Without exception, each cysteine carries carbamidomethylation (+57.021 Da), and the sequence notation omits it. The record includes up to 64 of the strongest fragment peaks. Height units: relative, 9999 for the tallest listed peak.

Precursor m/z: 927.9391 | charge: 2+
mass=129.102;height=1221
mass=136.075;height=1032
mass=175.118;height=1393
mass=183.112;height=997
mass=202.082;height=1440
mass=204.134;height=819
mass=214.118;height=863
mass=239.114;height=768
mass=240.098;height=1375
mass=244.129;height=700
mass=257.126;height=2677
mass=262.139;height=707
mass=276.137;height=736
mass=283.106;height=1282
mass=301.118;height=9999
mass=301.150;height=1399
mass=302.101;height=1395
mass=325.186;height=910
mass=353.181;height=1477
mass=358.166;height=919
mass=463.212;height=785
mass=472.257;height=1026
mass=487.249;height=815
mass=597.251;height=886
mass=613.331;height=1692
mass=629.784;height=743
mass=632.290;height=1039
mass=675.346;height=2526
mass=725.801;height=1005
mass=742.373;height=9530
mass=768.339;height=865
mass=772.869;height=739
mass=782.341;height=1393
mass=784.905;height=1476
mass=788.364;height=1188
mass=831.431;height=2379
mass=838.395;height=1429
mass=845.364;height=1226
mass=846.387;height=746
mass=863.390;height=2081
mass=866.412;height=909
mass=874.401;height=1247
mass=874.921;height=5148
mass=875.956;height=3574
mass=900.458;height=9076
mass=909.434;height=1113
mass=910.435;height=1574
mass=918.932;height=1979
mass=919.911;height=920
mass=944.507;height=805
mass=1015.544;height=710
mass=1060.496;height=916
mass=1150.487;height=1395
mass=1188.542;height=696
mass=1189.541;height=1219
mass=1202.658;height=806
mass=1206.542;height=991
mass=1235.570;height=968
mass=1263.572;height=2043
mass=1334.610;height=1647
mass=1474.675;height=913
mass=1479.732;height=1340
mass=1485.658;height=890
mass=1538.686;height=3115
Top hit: QQIEDYDKSVSVSNVGS
Chance of being right: 0.85
Calculated monoisotopic mass: 1853.8643 Da; Matched intensity: 20%; Cleavages seen: 5 of 16; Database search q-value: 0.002; Measured neutral mass: 1853.864 Da; Cleavage: one end was not made by the enzyme; Residues whose order the peaks leave open: E4-V10, S11-V12, S13-N14, V15-S17
What each peak is: imm(Y) (136.075), b2-H2O (239.114), b2-NH3 (240.098), y3-H2O (244.129), b2 (257.126), y3 (262.139), b3-NH3 (353.181), y4-H2O (358.166), y5 (463.212), b5-NH3 (597.251), y7-NH3 (632.290), b14-H2O++ (788.364), b15-NH3++ (838.395), b16-H2O++ (866.412), p-H2O++ (918.932), b10-H2O (1188.542), b10-NH3 (1189.541), b10 (1206.542), y14 (1485.658)

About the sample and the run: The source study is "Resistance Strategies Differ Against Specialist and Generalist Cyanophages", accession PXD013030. Digestion: trypsin. Spectra from Q Exactive, fragmentation method HCD.